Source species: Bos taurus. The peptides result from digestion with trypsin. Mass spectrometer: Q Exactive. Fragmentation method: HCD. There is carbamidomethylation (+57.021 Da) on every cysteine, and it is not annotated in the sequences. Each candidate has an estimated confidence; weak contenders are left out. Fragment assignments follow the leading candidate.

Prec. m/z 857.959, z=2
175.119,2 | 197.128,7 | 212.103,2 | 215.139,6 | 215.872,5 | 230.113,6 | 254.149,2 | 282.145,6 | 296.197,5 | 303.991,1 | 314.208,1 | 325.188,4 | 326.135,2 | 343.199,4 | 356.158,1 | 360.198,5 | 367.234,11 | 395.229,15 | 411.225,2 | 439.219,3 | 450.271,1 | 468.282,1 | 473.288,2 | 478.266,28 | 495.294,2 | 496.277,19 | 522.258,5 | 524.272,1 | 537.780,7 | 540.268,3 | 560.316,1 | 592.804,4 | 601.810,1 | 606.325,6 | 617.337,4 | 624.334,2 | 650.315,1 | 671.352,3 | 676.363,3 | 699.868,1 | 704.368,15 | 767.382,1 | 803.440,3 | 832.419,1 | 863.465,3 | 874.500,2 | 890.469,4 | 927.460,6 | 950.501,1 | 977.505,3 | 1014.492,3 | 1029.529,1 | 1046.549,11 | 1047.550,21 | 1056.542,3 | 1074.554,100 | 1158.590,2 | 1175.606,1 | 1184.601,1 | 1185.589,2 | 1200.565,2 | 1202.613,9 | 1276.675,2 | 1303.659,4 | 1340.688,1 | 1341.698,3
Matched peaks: 175.119 is y1 | 360.198 is y3 | 473.288 is y4 | 560.316 is y5 | 617.337 is y6 | 704.368 is y7 | 803.440 is y8 | 890.469 is y9 | 977.505 is y10 | 1074.554 is y11 | 537.780 is y11(2+) | 1202.613 is y12 | 601.810 is y12(2+) | 1303.659 is y13 | 1056.542 is y11-H2O | 1184.601 is y12-H2O | 1185.589 is y12-NH3 | 592.804 is y12-H2O(2+) | 699.868 is y14-H2O(2+) | 282.145 is b3-NH3 | 395.229 is b4-NH3 | 495.294 is b5-H2O | 496.277 is b5-NH3 | 624.334 is b6-NH3 | 197.128 is internal LT-H2O | 212.103 is internal TQ-H2O | 215.139 is internal LT | 230.113 is internal TQ | 296.197 is internal VLT-H2O | 314.208 is internal VLT | 325.188 is internal LTQ-H2O | 343.199 is internal LTQ
Putative peptide: QAVLTQPSSVSGSLGQR, 99%
Calculated monoisotopic mass: 1713.9010 Da; Intensity explained: 64%; Cleavages seen: 12 of 16; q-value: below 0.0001; Order taken from the database: Q1-L4, G15-Q16